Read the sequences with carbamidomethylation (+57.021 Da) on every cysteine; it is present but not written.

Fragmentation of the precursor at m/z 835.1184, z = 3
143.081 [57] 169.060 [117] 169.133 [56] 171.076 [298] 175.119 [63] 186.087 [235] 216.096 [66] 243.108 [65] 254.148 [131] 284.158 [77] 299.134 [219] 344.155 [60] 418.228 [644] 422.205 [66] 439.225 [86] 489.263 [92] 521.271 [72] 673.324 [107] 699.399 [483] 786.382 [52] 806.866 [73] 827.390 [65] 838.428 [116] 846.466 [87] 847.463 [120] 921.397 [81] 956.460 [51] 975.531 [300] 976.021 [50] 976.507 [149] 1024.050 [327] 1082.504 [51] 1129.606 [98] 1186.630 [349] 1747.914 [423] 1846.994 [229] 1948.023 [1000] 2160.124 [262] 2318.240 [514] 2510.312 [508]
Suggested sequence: GQGTLVTVSSASTKGPSVFPLAPSSK [99%]
Calculated mass: 2502.3330 Da; Bonds covered: 13 of 25; Species: Homo sapiens; Measured neutral mass: 2502.333 Da; Termini: one end was not made by the enzyme; Order not shown by the fragments: G1-Q2, S9-K14, P16-V18, P20-L21, P23-K26
Marked peaks:
418.228 → y4
489.263 → y5
699.399 → y7
846.466 → y8
1129.606 → y11
1186.630 → y12
1747.914 → y18
1846.994 → y19
1948.023 → y20
1024.050 → y21^2
2318.240 → y24
186.087 → b2
243.108 → b3
344.155 → b4
169.060 → b2-17
439.225 → b5-18
284.158 → int. PSV

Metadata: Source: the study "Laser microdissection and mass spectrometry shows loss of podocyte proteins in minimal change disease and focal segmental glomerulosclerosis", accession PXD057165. Sample species: Homo sapiens. FFPE kidney sections on PEN slides, deparaffinized; glomeruli laser-microdissected; proteins extracted by heating at 98°C in Tris/zwittergent, reduced with TCEP, alkylated with iodoacetamide, digested with trypsin/LysC; label-free LC-MS/MS on Q Exactive. Sample details: material: kidney glomeruli (laser-microdissected, FFPE biopsy); clinical group: control (time zero kidney transplant). Proteolysis was carried out with trypsin. Recorded on Q Exactive.